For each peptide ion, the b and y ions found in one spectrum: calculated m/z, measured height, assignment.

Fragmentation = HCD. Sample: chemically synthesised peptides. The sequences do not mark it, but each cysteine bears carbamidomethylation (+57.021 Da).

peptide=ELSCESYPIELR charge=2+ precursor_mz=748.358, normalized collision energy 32
    [175.119]=9 "y(1)"
    [243.134]=13 "b(2)"
    [288.203]=21 "y(2)"
    [330.166]=2 "b(3)"
    [417.246]=10 "y(3)"
    [490.197]=1 "b(4)"
    [530.330]=3 "y(4)"
    [583.779]=2 "y(9)^2+"
    [627.382]=100 "y(5)"
    [790.446]=28 "y(6)"
    [877.478]=57 "y(7)"
    [1006.520]=36 "y(8)"
    [1166.551]=18 "y(9)"
    [1253.583]=29 "y(10)"

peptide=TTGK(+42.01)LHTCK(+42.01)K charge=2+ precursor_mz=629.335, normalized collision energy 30
    [147.113]=26 "y(1)"
    [203.103]=19 "b(2)"
    [317.218]=17 "y(2)"
    [414.723]=6 "y(6)^2+"
    [430.230]=26 "b(4)"
    [477.249]=18 "y(3)"
    [499.776]=13 "y(7)^2+"
    [528.287]=100 "y(8)^2+"
    [543.314]=8 "b(5)"
    [556.282]=2 "b(9)^2+"
    [578.297]=46 "y(4)"
    [578.811]=49 "y(9)^2+"
    [680.373]=15 "b(6)"
    [715.356]=71 "y(5)"
    [781.420]=6 "b(7)"
    [828.440]=50 "y(6)"
    [941.451]=7 "b(8)"
    [1055.567]=50 "y(8)"
    [1111.556]=15 "b(9)"
    [1156.614]=3 "y(9)"

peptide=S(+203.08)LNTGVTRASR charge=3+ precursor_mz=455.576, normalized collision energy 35
    [175.119]=100 "y(1)"
    [333.188]=30 "y(3)"
    [345.206]=43 "y(6)^2+"
    [373.717]=11 "y(7)^2+"
    [424.241]=23 "y(8)^2+"
    [481.262]=86 "y(9)^2+"
    [537.804]=25 "y(10)^2+"
    [590.337]=15 "y(5)"
    [746.427]=12 "y(7)"
    [961.517]=12 "y(9)"

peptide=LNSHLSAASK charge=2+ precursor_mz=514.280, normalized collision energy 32
    [147.113]=53 "y(1)"
    [228.134]=44 "b(2)"
    [234.145]=53 "y(2)"
    [305.182]=14 "y(3)"
    [315.166]=9 "b(3)"
    [357.201]=64 "y(7)^2+"
    [376.219]=11 "y(4)"
    [400.717]=83 "y(8)^2+"
    [452.225]=23 "b(4)"
    [457.738]=100 "y(9)^2+"
    [463.251]=62 "y(5)"
    [565.309]=18 "b(5)"
    [576.335]=62 "y(6)"
    [713.394]=44 "y(7)"
    [723.378]=8 "b(7)"
    [794.416]=26 "b(8)"
    [800.426]=75 "y(8)"
    [881.448]=17 "b(9)"
    [914.469]=28 "y(9)"

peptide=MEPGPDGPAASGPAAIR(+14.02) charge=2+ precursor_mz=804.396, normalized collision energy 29
    [189.135]=1 "y(1)"
    [261.090]=2 "b(2)"
    [597.317]=7 "y(13)^2+"
    [598.367]=2 "y(6)"
    [625.828]=4 "y(14)^2+"
    [674.354]=100 "y(15)^2+"
    [685.399]=4 "y(7)"
    [756.436]=2 "y(8)"
    [924.526]=5 "y(10)"
    [981.548]=10 "y(11)"
    [1193.627]=1 "y(13)"
    [1250.649]=1 "y(14)"
    [1347.702]=1 "y(15)"

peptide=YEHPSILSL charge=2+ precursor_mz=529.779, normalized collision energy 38
    [110.071]=37 "H immonium"
    [132.102]=80 "y(1)"
    [219.134]=76 "y(2)"
    [293.113]=3 "b(2)"
    [307.632]=2 "b(5)^2+"
    [430.172]=100 "b(3)"
    [527.225]=3 "b(4)"
    [614.257]=27 "b(5)"
    [727.341]=23 "b(6)"
    [840.425]=8 "b(7)"
    [927.457]=1 "b(8)"

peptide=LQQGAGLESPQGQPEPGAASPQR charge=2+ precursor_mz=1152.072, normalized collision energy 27
    [242.150]=12 "b(2)"
    [370.208]=9 "b(3)"
    [400.230]=36 "y(3)"
    [427.230]=7 "b(4)"
    [487.262]=24 "y(4)"
    [498.267]=6 "b(5)"
    [558.299]=14 "y(5)"
    [668.373]=10 "b(7)"
    [783.411]=84 "y(8)"
    [797.415]=12 "b(8)"
    [884.447]=23 "b(9)"
    [967.472]=11 "y(20)^2+"
    [1009.506]=100 "y(10)"
    [1031.501]=11 "y(21)^2+"
    [1109.559]=11 "b(11)"
    [1137.565]=8 "y(11)"
    [1166.580]=8 "b(12)"
    [1194.586]=15 "y(12)"
    [1294.639]=25 "b(13)"
    [1419.698]=52 "y(14)"
    [1506.729]=36 "y(15)"
    [1520.734]=15 "b(15)"
    [1635.772]=16 "y(16)"

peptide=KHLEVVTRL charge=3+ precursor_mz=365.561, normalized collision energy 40
    [132.102]=3 "y(1)"
    [254.648]=2 "b(4)^2+"
    [266.161]=26 "b(2)"
    [288.203]=11 "y(2)"
    [304.182]=1 "b(5)^2+"
    [379.245]=11 "b(3)"
    [389.251]=100 "y(3)"
    [488.319]=78 "y(4)"
    [508.288]=9 "b(4)"
    [587.388]=16 "y(5)"
    [607.356]=3 "b(5)"
    [716.430]=4 "y(6)"

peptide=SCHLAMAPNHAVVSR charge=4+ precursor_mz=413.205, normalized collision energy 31
    [175.119]=17 "y(1)"
    [193.068]=2 "b(3)^2+"
    [248.070]=1 "b(2)"
    [249.610]=2 "b(4)^2+"
    [262.151]=14 "y(2)"
    [285.129]=7 "b(5)^2+"
    [293.831]=9 "y(8)^3+"
    [334.696]=56 "y(6)^2+"
    [350.649]=2 "b(6)^2+"
    [361.219]=36 "y(3)"
    [385.129]=61 "b(3)"
    [391.717]=27 "y(7)^2+"
    [440.243]=100 "y(8)^2+"
    [460.288]=72 "y(4)"
    [468.251]=3 "y(13)^3+"
    [475.762]=43 "y(9)^2+"
    [498.213]=37 "b(4)"
    [521.594]=2 "y(14)^3+"
    [531.325]=94 "y(5)"
    [569.250]=64 "b(5)"
    [576.801]=6 "y(11)^2+"
    [633.343]=3 "y(12)^2+"
    [668.384]=46 "y(6)"
    [700.291]=14 "b(6)"
    [771.328]=4 "b(7)"
    [782.427]=20 "y(7)"
    [879.480]=15 "y(8)"
    [950.517]=2 "y(9)"

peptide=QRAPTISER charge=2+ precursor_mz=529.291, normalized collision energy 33
    [175.119]=100 "y(1)"
    [277.656]=2 "b(5)^2+"
    [285.167]=31 "b(2)"
    [304.162]=5 "y(2)"
    [351.693]=18 "y(6)^2+"
    [356.204]=11 "b(3)"
    [377.714]=2 "b(7)^2+"
    [387.211]=3 "y(7)^2+"
    [391.194]=22 "y(3)"
    [465.262]=8 "y(8)^2+"
    [504.278]=12 "y(4)"
    [554.305]=19 "b(5)"
    [605.325]=17 "y(5)"
    [667.389]=24 "b(6)"
    [702.378]=76 "y(6)"
    [754.421]=15 "b(7)"
    [773.415]=86 "y(7)"
    [883.463]=48 "b(8)"

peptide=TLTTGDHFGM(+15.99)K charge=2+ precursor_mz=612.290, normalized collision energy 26
    [147.113]=5 "y(1)"
    [215.139]=55 "b(2)"
    [294.148]=2 "y(2)"
    [316.187]=15 "b(3)"
    [351.170]=8 "y(3)"
    [404.176]=3 "y(7)^2+"
    [454.700]=10 "y(8)^2+"
    [498.238]=7 "y(4)"
    [505.224]=100 "y(9)^2+"
    [561.766]=16 "y(10)^2+"
    [589.283]=2 "b(6)"
    [635.297]=11 "y(5)"
    [726.342]=4 "b(7)"
    [750.324]=5 "y(6)"
    [807.345]=25 "y(7)"
    [873.410]=5 "b(8)"
    [908.393]=35 "y(8)"
    [930.432]=2 "b(9)"
    [1009.441]=86 "y(9)"
    [1077.467]=4 "b(10)"

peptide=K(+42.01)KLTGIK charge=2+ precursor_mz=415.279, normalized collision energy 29
    [147.113]=100 "y(1)"
    [260.197]=10 "y(2)"
    [299.208]=35 "b(2)"
    [317.218]=21 "y(3)"
    [330.226]=2 "y(6)^2+"
    [342.226]=2 "b(6)^2+"
    [412.292]=17 "b(3)"
    [418.266]=30 "y(4)"
    [513.340]=28 "b(4)"
    [531.350]=69 "y(5)"
    [570.361]=39 "b(5)"
    [659.445]=39 "y(6)"
    [683.445]=42 "b(6)"

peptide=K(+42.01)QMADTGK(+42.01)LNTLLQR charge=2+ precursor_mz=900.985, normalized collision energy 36
    [175.119]=28 "y(1)"
    [299.171]=100 "b(2)"
    [303.178]=20 "y(2)"
    [416.262]=23 "y(3)"
    [430.212]=33 "b(3)"
    [529.346]=21 "y(4)"
    [630.393]=23 "y(5)"
    [744.436]=34 "y(6)"
    [857.520]=36 "y(7)"
    [1027.626]=14 "y(8)"
    [1084.647]=48 "y(9)"
    [1185.695]=66 "y(10)"
    [1300.722]=52 "y(11)"
    [1371.759]=49 "y(12)"
    [1502.800]=60 "y(13)"

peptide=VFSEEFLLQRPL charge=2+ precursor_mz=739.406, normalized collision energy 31
    [132.102]=7 "y(1)"
    [229.155]=44 "y(2)"
    [247.144]=50 "b(2)"
    [334.176]=14 "b(3)"
    [385.256]=45 "y(3)"
    [463.219]=4 "b(4)"
    [513.314]=61 "y(4)"
    [592.261]=8 "b(5)"
    [625.332]=2 "b(10)^2+"
    [626.398]=86 "y(5)"
    [739.482]=62 "y(6)"
    [852.414]=4 "b(7)"
    [886.551]=66 "y(7)"
    [965.498]=2 "b(8)"
    [1015.594]=42 "y(8)"
    [1144.636]=23 "y(9)"
    [1231.668]=100 "y(10)"
    [1249.658]=16 "b(10)"
    [1378.737]=8 "y(11)"